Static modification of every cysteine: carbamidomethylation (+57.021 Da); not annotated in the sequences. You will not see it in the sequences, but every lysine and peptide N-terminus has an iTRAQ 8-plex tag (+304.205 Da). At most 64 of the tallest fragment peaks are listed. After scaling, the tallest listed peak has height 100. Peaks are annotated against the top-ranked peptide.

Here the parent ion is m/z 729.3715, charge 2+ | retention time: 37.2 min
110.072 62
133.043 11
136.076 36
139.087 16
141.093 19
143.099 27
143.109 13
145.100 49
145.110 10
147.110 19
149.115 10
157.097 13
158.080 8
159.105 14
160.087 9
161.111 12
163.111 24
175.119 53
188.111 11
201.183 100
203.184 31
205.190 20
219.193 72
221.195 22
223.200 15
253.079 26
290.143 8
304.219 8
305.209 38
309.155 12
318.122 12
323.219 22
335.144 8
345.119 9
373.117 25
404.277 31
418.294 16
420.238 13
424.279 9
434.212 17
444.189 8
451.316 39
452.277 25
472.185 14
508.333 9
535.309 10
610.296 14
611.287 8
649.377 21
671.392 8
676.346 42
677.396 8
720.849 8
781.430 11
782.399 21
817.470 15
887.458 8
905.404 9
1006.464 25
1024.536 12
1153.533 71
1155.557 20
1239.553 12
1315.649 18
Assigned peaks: y1 +R (175.119), y2 +C (335.144), y3 +V (434.212), y5 +LE (676.346), y7 +ND (905.404), y8 +T (1006.464), b1 +F (452.277), b4 +TND (782.399), b6 +LE (1024.536), y2-NH3 (318.122), b2-H2O (535.309), a1 (424.279), p-NH3++ (720.849), immonium C(cam) (133.043)
Proposed peptides:
1) FTNDLEVCR - confident, 99%
Mods: only the fixed ones
Formula: C55[13C]7H100N17[15N]O20S
Bond coverage: 6 of 8
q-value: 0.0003

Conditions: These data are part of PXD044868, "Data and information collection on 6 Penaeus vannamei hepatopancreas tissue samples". The sample material stems from Penaeus vannamei. Recorded for this sample: material: hepatopancreas; treatment: white spot syndrome virus infection; time: 12 h post infection. Proteins were cut into peptides with trypsin. The mass spectrometer was Q Exactive HF.